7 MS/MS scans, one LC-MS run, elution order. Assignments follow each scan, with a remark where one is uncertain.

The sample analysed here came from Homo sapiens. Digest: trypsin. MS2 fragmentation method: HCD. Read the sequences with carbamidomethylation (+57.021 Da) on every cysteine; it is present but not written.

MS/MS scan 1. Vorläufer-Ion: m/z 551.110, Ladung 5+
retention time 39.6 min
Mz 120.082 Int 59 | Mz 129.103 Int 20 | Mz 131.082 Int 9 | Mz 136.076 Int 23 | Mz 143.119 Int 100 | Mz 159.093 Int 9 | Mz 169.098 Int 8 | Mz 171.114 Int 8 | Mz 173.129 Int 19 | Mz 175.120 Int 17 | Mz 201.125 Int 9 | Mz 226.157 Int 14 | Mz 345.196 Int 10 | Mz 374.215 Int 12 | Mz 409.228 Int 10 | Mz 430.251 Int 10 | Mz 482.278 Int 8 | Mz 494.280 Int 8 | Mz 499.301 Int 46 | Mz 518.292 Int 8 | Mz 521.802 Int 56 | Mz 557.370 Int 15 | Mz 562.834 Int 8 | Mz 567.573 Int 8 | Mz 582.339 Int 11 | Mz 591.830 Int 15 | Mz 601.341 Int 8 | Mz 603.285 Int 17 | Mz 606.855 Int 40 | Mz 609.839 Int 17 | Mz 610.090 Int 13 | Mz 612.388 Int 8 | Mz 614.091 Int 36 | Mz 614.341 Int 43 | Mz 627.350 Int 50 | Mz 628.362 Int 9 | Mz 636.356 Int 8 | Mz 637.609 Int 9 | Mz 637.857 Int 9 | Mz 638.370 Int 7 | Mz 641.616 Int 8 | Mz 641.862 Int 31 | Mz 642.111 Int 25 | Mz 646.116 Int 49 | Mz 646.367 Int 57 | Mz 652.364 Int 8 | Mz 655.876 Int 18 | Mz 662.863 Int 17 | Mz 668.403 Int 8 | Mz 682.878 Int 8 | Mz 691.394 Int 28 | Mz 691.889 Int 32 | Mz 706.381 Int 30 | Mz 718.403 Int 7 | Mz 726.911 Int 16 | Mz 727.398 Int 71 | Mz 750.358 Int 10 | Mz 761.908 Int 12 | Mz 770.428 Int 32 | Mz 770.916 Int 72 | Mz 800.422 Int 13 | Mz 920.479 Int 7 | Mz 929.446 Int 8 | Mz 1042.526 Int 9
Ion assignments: 120.082 F immonium, 129.103 y1-18, 136.076 Y immonium, 143.119 a2, 159.093 W immonium, 171.114 b2, 430.251 b7^2+, 494.280 b8^2+, 582.339 y8^2+, 606.855 b10^2+, 641.862 b11-17^2+, 652.364 y4, 655.876 y9^2+, 682.878 y10-17^2+, 691.394 y10^2+, 718.403 y11-17^2+, 726.911 y11^2+, 770.428 y12^2+, 920.479 y6-17
Candidate: GIFTRQRQPKSAAFLLRERYWK - fairly high
Explained intensity: 32%; Protein: Beta-glucuronidase (GUSB, P08236); Organism: Homo sapiens; Residues whose order the peaks leave open: G1-I2, F3-R7, P9-K10, L15-E18, R19-K22

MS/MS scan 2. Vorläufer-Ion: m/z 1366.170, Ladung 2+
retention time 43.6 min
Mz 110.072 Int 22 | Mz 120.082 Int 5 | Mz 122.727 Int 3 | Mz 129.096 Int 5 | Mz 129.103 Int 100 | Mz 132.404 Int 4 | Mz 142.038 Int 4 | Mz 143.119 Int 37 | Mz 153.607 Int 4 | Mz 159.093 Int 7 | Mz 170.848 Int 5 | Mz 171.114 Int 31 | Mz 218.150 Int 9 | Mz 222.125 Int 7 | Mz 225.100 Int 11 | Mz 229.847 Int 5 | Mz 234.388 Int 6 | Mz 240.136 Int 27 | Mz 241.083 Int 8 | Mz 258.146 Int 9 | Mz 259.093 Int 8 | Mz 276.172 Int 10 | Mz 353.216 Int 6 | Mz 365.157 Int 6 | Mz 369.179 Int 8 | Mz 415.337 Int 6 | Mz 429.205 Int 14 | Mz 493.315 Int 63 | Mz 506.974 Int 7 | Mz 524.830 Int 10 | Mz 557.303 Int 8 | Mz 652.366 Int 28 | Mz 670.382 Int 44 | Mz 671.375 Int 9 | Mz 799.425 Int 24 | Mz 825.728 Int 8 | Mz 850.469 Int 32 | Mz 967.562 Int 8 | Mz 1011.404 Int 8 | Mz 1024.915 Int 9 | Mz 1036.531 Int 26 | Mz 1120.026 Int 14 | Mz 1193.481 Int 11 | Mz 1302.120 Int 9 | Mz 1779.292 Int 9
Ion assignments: 110.072 H immonium, 120.082 F immonium, 129.103 y1-18, 143.119 a2, 159.093 W immonium, 171.114 b2, 218.150 y2, 225.100 internal-SH, 240.136 internal-EK-18, 241.083 internal-EE-18, 258.146 internal-EK, 259.093 internal-EE, 276.172 internal-FK, 429.205 b4, 493.315 y4, 557.303 b5, 652.366 b6-18, 670.382 b6, 799.425 b7, 850.469 y7, 1036.531 y9
Candidate: AVEEKIEWLESHQDADIEDFKAK at M+1 - fairly high
Explained intensity: 75%; Protein: Endoplasmic reticulum chaperone BiP (HSPA5, P11021); Organism: Homo sapiens; Residues whose order the peaks leave open: A1-V2, W8-D14, A15-D16, I17-D19, F20-K21, A22-K23

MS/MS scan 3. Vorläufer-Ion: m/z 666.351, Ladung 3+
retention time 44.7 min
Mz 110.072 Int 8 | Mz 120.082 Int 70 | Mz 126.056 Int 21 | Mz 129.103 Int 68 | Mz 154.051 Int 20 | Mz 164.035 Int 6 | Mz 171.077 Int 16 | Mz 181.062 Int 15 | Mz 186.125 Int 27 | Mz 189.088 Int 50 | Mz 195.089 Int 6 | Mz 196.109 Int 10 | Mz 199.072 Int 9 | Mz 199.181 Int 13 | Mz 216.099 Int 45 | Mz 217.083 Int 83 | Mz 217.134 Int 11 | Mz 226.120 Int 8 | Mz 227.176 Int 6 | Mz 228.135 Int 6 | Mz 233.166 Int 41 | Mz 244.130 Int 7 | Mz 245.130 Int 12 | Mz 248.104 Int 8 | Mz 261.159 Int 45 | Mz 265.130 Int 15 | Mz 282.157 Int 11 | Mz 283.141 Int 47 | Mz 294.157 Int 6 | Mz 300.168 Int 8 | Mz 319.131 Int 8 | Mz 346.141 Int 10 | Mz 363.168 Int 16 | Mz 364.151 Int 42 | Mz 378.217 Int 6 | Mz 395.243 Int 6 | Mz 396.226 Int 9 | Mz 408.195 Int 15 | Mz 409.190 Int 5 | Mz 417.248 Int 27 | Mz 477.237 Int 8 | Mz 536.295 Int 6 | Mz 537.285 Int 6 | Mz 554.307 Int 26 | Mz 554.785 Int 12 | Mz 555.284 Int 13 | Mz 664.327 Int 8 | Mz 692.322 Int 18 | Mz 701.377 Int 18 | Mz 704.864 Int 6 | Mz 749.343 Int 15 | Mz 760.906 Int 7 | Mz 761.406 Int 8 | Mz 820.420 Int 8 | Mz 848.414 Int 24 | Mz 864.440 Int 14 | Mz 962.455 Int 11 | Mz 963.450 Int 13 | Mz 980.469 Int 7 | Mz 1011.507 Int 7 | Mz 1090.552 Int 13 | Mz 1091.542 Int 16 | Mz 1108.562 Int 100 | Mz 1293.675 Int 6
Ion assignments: 110.072 H immonium, 120.082 F immonium, 129.103 y1-18, 186.125 internal-GK, 189.088 a2, 195.089 internal-HG, 199.072 b2-18, 199.181 internal-LI-28, 217.083 b2, 217.134 internal-PF-28, 227.176 internal-LI, 228.135 internal-IN, 244.130 y2-17, 245.130 internal-PF, 261.159 y2, 294.157 internal-HGV, 300.168 internal-NGK, 346.141 b3-18, 364.151 b3, 408.195 internal-PFY, 417.248 y4, 477.237 b4, 537.285 y5-17, 554.307 y5, 554.785 y9^2+, 555.284 y9^2+ isotope, 692.322 internal-PFYFH, 701.377 y6, 749.343 internal-PFYFHG, 760.906 y13^2+, 761.406 y13^2+ isotope, 864.440 y7, 1011.507 y8, 1091.542 y9-17, 1108.562 y9, 1293.675 y11
Candidate: SQ[+0.9840]FLINGKPFYFHGVNK - medium; SQFLIN[+0.9840]GKPFYFHGVNK - very low
Positional isomers that this scan does not fully resolve.
Protein: Beta-glucuronidase (GUSB, P08236); Organism: Homo sapiens

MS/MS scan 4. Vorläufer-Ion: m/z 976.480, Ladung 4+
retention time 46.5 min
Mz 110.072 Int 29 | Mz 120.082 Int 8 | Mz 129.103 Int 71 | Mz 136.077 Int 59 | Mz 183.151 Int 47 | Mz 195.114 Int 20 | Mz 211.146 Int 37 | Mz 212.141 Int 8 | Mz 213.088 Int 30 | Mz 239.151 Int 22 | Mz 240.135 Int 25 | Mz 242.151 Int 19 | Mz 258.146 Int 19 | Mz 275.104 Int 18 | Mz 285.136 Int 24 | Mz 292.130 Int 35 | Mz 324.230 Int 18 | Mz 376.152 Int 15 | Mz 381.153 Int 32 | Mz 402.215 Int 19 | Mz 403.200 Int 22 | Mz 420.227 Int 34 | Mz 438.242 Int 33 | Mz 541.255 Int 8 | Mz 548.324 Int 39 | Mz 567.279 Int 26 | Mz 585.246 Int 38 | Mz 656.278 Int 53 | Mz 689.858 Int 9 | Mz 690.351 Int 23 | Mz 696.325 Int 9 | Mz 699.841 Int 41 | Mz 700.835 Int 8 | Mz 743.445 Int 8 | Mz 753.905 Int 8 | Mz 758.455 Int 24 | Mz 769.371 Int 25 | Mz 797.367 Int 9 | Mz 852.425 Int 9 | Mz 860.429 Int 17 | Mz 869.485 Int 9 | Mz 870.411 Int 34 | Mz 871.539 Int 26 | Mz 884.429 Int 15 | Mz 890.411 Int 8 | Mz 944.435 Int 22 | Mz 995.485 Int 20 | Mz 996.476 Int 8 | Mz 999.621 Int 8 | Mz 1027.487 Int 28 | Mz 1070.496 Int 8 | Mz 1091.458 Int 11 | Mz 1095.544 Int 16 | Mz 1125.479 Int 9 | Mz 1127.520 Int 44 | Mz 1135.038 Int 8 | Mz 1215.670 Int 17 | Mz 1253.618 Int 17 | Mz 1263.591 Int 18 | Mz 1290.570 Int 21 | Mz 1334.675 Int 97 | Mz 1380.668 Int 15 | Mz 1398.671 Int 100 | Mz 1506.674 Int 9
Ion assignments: 110.072 H immonium, 120.082 F immonium, 129.103 y1-18, 136.077 Y immonium, 242.151 internal-IAG, 258.146 y2-17, 292.130 internal-YGA, 324.230 internal-PII, 381.153 internal-HQD, 402.215 b3-18, 403.200 b3-17, 420.227 b3, 438.242 y3, 548.324 b4, 567.279 y4, 696.325 y5, 699.841 y11^2+, 753.905 b13^2+, 758.455 b6, 797.367 y6, 860.429 b15-17^2+, 871.539 b7, 944.435 y7, 999.621 b8, 1027.487 y17^2+, 1091.458 y8, 1215.670 b10, 1334.675 y11-64, 1380.668 y11-18, 1398.671 y11
Candidate: KYQKPIIQSEYGAETIAGFHQDPPLM[+15.9949]FTEEYQK - fairly high
Explained intensity: 57%; Protein: Beta-glucuronidase (GUSB, P08236); Organism: Homo sapiens; Residues whose order the peaks leave open: K1-Q3, P5-I6, S9-E10, Y11-A13, E14-I16, A17-D22, P23-L25, Y31-K33

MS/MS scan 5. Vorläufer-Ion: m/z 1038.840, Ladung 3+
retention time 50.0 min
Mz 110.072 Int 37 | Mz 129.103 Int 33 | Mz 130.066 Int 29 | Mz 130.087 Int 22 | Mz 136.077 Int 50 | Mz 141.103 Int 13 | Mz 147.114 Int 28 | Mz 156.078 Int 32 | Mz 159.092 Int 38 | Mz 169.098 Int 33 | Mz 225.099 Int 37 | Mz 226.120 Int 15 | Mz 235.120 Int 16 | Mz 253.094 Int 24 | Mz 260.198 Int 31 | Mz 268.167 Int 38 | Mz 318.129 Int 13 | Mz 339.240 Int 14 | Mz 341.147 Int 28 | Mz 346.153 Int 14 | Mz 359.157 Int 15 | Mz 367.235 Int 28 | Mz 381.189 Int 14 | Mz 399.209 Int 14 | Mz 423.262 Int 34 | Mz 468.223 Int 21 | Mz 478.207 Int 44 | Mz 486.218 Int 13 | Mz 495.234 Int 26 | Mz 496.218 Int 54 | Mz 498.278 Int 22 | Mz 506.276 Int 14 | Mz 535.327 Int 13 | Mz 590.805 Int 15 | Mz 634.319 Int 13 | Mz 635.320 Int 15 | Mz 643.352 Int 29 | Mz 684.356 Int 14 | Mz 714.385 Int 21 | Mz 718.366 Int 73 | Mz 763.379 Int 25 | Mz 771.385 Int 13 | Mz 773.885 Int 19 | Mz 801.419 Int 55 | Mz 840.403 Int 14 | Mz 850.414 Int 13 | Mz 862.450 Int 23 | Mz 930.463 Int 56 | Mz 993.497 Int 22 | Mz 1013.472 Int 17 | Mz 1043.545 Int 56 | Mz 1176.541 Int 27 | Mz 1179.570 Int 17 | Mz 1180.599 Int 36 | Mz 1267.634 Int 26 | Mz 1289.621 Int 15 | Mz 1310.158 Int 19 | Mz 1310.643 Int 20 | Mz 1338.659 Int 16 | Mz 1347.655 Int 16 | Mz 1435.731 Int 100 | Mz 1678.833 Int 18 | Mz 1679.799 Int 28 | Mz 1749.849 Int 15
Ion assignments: 110.072 H immonium, 129.103 y1-18, 130.087 y1-17, 136.077 Y immonium, 141.103 internal-PA-28, 147.114 y1, 159.092 W immonium, 169.098 internal-PA, 225.099 internal-SH, 226.120 b2-18, 235.120 internal-HP, 253.094 internal-N[+0.9840]H, 260.198 y2, 268.167 internal-PAV, 318.129 internal-MW, 341.147 b3-18, 359.157 b3, 367.235 internal-PAVV, 381.189 internal-KN[+0.9840]H, 423.262 y3, 468.223 a4, 478.207 b4-18, 496.218 b4, 498.278 internal-PAVVM, 506.276 internal-PASHL, 590.805 y10^2+, 634.319 y11^2+, 635.320 internal-PASHLE, 643.352 y5, 684.356 internal-PAVVMW, 714.385 y6, 718.366 y13^2+, 763.379 b7, 773.885 y14-18^2+, 801.419 y7, 840.403 b15^2+, 862.450 b8, 930.463 y8, 993.497 b9, 1043.545 y9, 1179.570 b10, 1180.599 y10, 1267.634 y11, 1310.158 y24^2+, 1338.659 y12, 1347.655 b12-18, 1435.731 y13, 1678.833 y15, 1679.799 b15, 1749.849 y16
Candidate: DKN[+0.9840]HPAVVMWSVANEPASHLESAGYYLK - high
Explained intensity: 85%; Protein: Beta-glucuronidase (GUSB, P08236); Organism: Homo sapiens; Residues whose order the peaks leave open: D1-N3, P5-V7, S11-V12, N14-E15, G24-Y25

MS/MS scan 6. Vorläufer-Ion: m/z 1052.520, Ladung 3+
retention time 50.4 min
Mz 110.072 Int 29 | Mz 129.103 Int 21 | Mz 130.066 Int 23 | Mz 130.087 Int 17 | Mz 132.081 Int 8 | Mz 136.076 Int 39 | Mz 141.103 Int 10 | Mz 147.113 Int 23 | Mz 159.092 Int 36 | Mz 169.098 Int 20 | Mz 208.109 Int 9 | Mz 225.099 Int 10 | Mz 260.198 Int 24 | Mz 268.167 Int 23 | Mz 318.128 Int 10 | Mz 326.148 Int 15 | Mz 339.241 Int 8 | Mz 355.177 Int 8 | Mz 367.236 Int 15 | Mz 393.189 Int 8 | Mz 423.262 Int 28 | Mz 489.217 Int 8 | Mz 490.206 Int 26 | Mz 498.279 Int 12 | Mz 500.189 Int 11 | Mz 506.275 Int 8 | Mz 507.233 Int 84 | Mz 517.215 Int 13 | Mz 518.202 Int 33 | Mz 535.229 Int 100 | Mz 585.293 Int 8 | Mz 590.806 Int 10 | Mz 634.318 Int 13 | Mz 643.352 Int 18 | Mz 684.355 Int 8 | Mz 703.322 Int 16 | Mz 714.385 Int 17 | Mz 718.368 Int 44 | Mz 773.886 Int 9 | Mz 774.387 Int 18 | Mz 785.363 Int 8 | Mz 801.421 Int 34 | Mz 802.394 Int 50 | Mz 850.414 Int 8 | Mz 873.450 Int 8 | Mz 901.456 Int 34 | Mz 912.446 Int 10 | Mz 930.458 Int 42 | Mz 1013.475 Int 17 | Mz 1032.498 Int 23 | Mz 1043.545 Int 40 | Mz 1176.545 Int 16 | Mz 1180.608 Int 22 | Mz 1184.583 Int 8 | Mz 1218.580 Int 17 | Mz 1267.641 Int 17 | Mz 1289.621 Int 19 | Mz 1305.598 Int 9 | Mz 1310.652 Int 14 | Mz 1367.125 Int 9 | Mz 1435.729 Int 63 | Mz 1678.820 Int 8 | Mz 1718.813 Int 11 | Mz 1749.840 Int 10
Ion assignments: 110.072 H immonium, 129.103 y1-18, 130.087 y1-17, 136.076 Y immonium, 141.103 internal-PA-28, 147.113 y1, 159.092 W immonium, 169.098 internal-PA, 225.099 internal-SH, 260.198 y2, 268.167 internal-PAV, 318.128 internal-MW, 367.236 internal-PAVV, 393.189 internal-PASH, 423.262 y3, 498.279 internal-PAVVM, 506.275 internal-PASHL, 590.806 y10^2+, 634.318 y11^2+, 643.352 y5, 684.355 internal-PAVVMW, 714.385 y6, 718.368 y13^2+, 773.886 y14-18^2+, 774.387 y14-17^2+, 801.421 y7, 912.446 y8-18, 930.458 y8, 1043.545 y9, 1180.608 y10, 1267.641 y11, 1289.621 b11-18, 1367.125 b25^2+, 1435.729 y13, 1678.820 y15, 1749.840 y16
Candidate: [+42.0106]-DKNHPAVVMWSVANEPASHLESAGYYLK - fairly high
Explained intensity: 56%; Protein: Beta-glucuronidase (GUSB, P08236); Organism: Homo sapiens; Residues whose order the peaks leave open: D1-V12, N14-E15, P16-A17, G24-Y25

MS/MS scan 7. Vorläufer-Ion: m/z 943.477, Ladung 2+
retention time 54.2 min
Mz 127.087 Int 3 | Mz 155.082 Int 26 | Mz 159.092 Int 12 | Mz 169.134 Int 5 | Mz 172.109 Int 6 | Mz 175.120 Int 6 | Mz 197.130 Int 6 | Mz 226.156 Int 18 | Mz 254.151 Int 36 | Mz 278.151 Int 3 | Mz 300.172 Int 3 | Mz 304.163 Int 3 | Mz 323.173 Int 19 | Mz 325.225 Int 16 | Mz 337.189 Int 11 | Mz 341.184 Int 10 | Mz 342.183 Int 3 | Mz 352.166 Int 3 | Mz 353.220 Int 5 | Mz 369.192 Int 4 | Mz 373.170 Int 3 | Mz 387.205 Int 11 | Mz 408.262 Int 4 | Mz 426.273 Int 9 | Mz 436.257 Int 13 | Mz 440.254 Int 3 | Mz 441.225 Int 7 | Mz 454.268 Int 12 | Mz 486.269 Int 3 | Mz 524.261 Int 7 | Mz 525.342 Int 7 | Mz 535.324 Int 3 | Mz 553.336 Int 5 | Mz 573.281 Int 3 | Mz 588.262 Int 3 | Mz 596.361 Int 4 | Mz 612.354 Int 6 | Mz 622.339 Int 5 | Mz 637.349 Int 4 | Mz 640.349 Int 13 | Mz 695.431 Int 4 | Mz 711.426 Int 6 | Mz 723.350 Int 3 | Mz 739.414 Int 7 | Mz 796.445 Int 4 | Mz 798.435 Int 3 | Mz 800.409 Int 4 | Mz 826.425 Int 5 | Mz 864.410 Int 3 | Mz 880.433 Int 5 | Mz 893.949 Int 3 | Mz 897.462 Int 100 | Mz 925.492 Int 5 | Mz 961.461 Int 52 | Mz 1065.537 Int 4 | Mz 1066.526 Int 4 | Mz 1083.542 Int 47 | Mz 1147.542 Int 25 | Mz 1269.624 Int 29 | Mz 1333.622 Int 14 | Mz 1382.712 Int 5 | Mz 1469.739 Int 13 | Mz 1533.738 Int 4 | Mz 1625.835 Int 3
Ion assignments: 159.092 W immonium, 169.134 a2, 175.120 y1, 197.130 b2, 226.156 a3, 254.151 b3, 304.163 y2, 325.225 a4, 341.184 internal-PGVS, 353.220 b4, 369.192 internal-SLW-18, 387.205 internal-SLW, 440.254 b5, 441.225 y3, 454.268 internal-PGVSL, 524.261 y4-64, 525.342 a6, 535.324 b6-18, 553.336 b6, 573.281 internal-SLWW, 588.262 y4, 637.349 y5-64, 640.349 internal-PGVSLW, 711.426 a7, 739.414 b7, 800.409 y6-64, 864.410 y6, 893.949 y14^2+, 897.462 y7-64, 925.492 b8, 961.461 y7, 1083.542 y8-64, 1147.542 y8, 1269.624 y9-64, 1333.622 y9, 1382.712 y10-64, 1469.739 y11-64, 1533.738 y11, 1625.835 y13-64
Candidate: VPGVSLWWPYLM[+15.9949]HER - high
Explained intensity: 77%; Protein: Beta-glucuronidase (GUSB, P08236); Organism: Homo sapiens; Residues whose order the peaks leave open: Y10-L11